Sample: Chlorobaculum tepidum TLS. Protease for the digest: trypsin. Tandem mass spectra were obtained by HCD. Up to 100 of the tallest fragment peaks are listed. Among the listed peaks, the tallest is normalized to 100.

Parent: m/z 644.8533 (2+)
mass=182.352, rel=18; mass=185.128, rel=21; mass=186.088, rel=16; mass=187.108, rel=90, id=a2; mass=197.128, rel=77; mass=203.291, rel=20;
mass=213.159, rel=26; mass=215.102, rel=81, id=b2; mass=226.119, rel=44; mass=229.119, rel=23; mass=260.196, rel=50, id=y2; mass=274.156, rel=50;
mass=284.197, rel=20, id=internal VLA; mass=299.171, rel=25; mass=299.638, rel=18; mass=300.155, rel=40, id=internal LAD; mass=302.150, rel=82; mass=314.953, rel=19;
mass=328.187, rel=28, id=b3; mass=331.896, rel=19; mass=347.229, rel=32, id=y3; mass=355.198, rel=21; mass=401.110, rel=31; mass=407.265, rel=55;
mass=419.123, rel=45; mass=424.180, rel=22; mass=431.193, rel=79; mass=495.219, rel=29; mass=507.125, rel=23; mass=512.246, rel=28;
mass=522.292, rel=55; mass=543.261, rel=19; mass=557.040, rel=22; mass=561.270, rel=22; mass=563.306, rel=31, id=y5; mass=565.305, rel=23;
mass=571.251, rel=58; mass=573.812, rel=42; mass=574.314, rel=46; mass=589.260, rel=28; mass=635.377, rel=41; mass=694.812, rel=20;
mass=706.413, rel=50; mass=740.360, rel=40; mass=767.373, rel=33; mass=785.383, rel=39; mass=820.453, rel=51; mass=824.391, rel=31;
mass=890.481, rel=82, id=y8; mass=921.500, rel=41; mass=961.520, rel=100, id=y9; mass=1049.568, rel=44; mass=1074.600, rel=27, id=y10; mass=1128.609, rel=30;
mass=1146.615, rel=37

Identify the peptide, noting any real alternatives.
1) DVLADLVTDSLK [0.99]